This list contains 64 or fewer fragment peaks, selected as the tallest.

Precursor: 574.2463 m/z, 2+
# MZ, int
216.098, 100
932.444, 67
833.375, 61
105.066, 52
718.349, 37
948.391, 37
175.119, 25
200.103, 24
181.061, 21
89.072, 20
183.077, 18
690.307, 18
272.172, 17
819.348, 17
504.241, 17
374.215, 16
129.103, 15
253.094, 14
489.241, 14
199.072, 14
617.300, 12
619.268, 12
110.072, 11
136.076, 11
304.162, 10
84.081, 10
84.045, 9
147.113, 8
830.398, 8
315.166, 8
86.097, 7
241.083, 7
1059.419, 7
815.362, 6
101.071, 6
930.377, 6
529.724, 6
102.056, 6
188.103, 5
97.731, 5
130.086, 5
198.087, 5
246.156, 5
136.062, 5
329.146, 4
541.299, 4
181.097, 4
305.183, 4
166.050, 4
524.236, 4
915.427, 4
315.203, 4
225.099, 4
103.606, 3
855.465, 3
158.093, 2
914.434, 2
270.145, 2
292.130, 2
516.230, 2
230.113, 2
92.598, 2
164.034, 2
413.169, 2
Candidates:
  AQEEADAEER - near certain, 99%
Modifications: none | Molecular formula: C44H70N14O22 | Precursor mass error: -0.8 ppm | Cleavages seen: 7 of 9 | Protein match: Neurosecretory protein VGF (Vgf, Q0VGU4)
Fragment assignments: 175.119 is y1; 304.162 is y2; 504.241 is y4; 619.268 is y5; 690.307 is y6; 819.348 is y7; 948.391 is y8; 200.103 is b2; 329.146 is b3; 158.093 is y1-NH3; 930.377 is y8-H2O; 1059.419 is y9-NH3; 529.724 is y9-H2O(2+); 183.077 is b2-NH3; 84.045 is E-H2O immonium; 101.071 is Q immonium; 102.056 is E immonium

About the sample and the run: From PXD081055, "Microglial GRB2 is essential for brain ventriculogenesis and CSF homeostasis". The sample derives from Mus musculus. Conditions of this sample: material: whole brain; genotype: microglia-specific Grb2 knockout (Cx3cr1-Cre Grb2 fl/fl); health: hydrocephalus. Cleaved with trypsin. MS2 spectra: HCD, acquired on Q Exactive Plus.